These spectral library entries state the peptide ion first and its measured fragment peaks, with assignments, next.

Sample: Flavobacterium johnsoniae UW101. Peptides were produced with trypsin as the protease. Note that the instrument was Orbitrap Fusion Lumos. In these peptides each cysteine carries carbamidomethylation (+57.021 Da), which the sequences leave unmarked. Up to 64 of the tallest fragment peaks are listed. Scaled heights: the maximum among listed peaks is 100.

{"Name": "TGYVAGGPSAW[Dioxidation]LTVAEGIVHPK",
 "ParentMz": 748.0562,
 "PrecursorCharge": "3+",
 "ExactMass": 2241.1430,
 "peaks": [[159.076,15,"b2"],[173.128,7],[226.155,6,"y2-H2O"],[235.119,8,"internal HP"],[235.144,19,"internal YV-CO"],[238.119,10],[244.166,40,"y2"],[263.139,10,"internal YV"],[274.103,34],[277.118,9],[281.125,8],[286.155,12],[320.161,7,"internal GYV"],[322.140,100,"b3"],[332.161,9,"internal W[Dioxidation]L"],[345.178,7],[348.156,7],[352.162,31],[365.182,8],[370.173,18],[381.225,31,"y3"],[393.177,8],[393.213,12,"a4"],[403.199,7,"b4-H2O"],[407.241,8,"internal GIVH"],[421.209,15,"b4"],[423.199,21],[441.210,16],[464.250,8,"a5"],[474.199,22,"internal PSAW[Dioxidation]"],[480.293,14,"y4"],[492.246,8,"b5"],[531.220,12],[536.284,10],[579.326,8],[587.283,9,"internal PSAW[Dioxidation]L"],[588.241,9],[607.321,18],[650.399,39,"y6"],[659.279,13],[706.390,10],[761.440,21],[772.364,10,"b9-H2O"],[779.442,37,"y7"],[807.436,13],[819.445,6],[843.404,7,"b10-H2O"],[850.479,89,"y8"],[860.510,11],[911.480,8,"y18^2"],[911.981,11,"y18^2 isotope"],[920.520,14],[949.547,47,"y9"],[961.555,25],[1050.595,90,"y10"],[1079.479,8,"b11"],[1095.554,9],[1124.620,36],[1163.678,79,"y11"],[1201.657,18],[1208.639,9],[1363.733,16,"y12-H2O"],[1381.747,36,"y12"],[1453.785,7]]}
Conf.: very likely, 90%

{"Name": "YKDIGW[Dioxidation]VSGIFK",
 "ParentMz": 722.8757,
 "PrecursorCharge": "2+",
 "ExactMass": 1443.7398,
 "peaks": [[129.102,100,"y1-H2O"],[130.086,8,"y1-NH3"],[136.075,15,"immonium Y"],[147.044,3],[147.112,15,"y1"],[161.283,3],[163.085,3],[171.528,3],[201.122,5],[209.893,3],[213.823,3],[231.881,3],[272.123,7],[275.138,7,"b2-NH3"],[275.996,3],[276.097,4,"internal GW[Dioxidation]"],[292.165,18,"b2"],[294.180,24,"y2"],[342.727,3],[357.211,4,"internal KDI"],[375.166,4,"internal GW[Dioxidation]V"],[385.207,7],[389.181,4,"b3-H2O"],[407.193,20,"b3"],[464.286,7,"y4"],[492.281,4],[504.208,5,"internal DIGW[Dioxidation]"],[519.221,4],[551.318,12,"y5"],[604.307,5],[632.302,5],[641.345,6,"y11^2"],[650.389,6,"y6"],[747.327,5],[765.494,7],[861.418,5],[866.704,4],[868.457,4,"y7"],[889.463,4],[925.477,28,"y8"],[1038.565,8,"y9"],[1039.565,9,"y9 isotope"],[1116.643,5],[1117.602,4],[1153.585,50,"y10"]]}
Conf.: very likely, 90%

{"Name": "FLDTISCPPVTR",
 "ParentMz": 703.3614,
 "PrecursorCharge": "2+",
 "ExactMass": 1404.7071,
 "peaks": [[126.091,10],[129.102,4],[143.118,4],[147.113,3],[159.076,9],[159.092,4],[175.119,4,"y1"],[187.071,7],[202.082,3],[217.082,6,"internal DT"],[229.118,3,"internal LD"],[233.165,37,"a2"],[256.202,31],[261.160,18,"b2"],[270.145,3],[275.208,2],[276.167,3,"y2"],[284.125,2],[284.161,3],[284.197,12],[301.187,4],[312.156,9,"internal LDT-H2O"],[330.166,7,"internal LDT"],[376.187,12,"b3"],[380.229,4],[383.192,2],[383.266,5],[398.240,45],[399.187,2],[413.241,2],[459.224,12,"b4-H2O"],[472.289,4,"y4"],[477.234,10,"b4"],[497.308,3],[502.335,7],[509.308,2],[512.309,8],[529.310,3],[552.314,6,"y5-NH3"],[562.325,3],[569.341,43,"y5"],[572.308,3,"b5-H2O"],[601.403,5],[625.392,2],[714.487,5],[715.491,5],[729.371,19,"y6"],[780.425,19],[798.395,2,"y7-H2O"],[816.403,100,"y7"],[893.508,4],[900.568,5],[901.569,7],[929.488,26,"y8"],[1015.595,3],[1022.548,3],[1030.535,20,"y9"],[1121.618,8],[1127.551,6,"y10-H2O"],[1130.633,3],[1131.630,4],[1145.561,50,"y10"],[1218.660,4],[1258.637,3,"y11"]]}
Conf.: near certain, 99%